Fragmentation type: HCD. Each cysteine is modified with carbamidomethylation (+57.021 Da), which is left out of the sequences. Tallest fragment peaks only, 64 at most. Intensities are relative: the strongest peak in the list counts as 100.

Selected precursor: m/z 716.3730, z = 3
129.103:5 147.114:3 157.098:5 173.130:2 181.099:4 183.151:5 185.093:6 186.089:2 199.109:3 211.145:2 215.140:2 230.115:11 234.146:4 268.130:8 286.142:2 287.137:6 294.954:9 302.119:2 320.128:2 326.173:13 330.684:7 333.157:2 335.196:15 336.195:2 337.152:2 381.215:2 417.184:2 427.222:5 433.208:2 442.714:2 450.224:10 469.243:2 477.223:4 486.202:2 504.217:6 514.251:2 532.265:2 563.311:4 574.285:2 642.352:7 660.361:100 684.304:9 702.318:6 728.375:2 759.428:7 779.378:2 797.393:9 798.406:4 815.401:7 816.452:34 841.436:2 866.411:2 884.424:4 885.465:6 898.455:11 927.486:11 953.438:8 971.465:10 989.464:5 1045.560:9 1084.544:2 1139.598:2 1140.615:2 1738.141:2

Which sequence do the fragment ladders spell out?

The neutral mass of the precursor (m/z 716.3730, 3+) is 2146.097 Da.

y series read C-terminus first; origin at water plus a proton (19.018):
y1 147.114: +128.096 = K
y2 234.146: +87.032 = S
y3 335.196: +101.050 = T
y4 450.224: +115.028 = D
y5 563.311: +113.087 = L/I
y6 660.361: +97.050 = P
y7 759.428: +99.067 = V
y8 816.452: +57.024 = G
y10 1045.560: +229.108 = maybe Q + T; order not shown
Remainder from the last y ion to MH+: 1101.54 = a gap, not read here

Reading from the N-terminal end, the b series starts at a proton (1.007):
b2 185.093: +184.086 = maybe P + S; order not shown
b3 286.142: +101.049 = T
b4 417.184: +131.042 = M
b5 504.217: +87.033 = S
b7 702.318: +198.101 = maybe P + T; order not shown
b8 815.401: +113.083 = L/I
b10 989.464: +174.063 = a mass that would fit S + S

Across the two ladders, b 989.464 to the complement of y 1045.560: 113.09 = L/I

Combined: (184.086 Da)TMS(198.101 Da)L(174.063 Da)L(229.108 Da)GVPLDTSK. These steps give only the mass of each gap. I and L are not distinguished.

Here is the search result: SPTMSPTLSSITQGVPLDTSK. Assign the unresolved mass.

184.086 = SP (calculated 184.085)
198.101 = PT (calculated 198.100)
174.063 = SS (calculated 174.064)
229.108 = TQ (calculated 229.106)
Its calculated mass is 2146.083 Da, and the precursor gives 2146.097.

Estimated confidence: very high, 99%
Identified fragments: 660.361 y6 | 816.452 y8 | 335.196 y3 | 326.173 internal-PLD | 927.486 y9-NH3 | 230.115 internal-TQ | 450.224 y4 | 971.465 b10-H2O | 1045.560 y10 | 684.304 b7-H2O | 797.393 b8-H2O | 268.130 b3-H2O | 642.352 y6-H2O | 815.401 b8 | 759.428 y7 | 330.684 y6++ | 702.318 b7 | 287.137 internal-TQG | 504.217 b5 | 185.093 b2 | 427.222 internal-PLDT | 157.098 a2 | 989.464 b10 | 129.103 y1-H2O | 183.151 internal-PL-CO | 563.311 y5 | 181.099 internal-PT-H2O | 884.424 b9-H2O | 234.146 y2 | 147.114 y1 | 199.109 internal-PT | 417.184 b4 | 514.251 internal-PLDTS | 211.145 internal-PL | 486.202 b5-H2O | 215.140 internal-TL | 320.128 internal-TMS | 186.089 internal-QG | 1084.544 b11-H2O | 286.142 b3 | 302.119 internal-TMS-H2O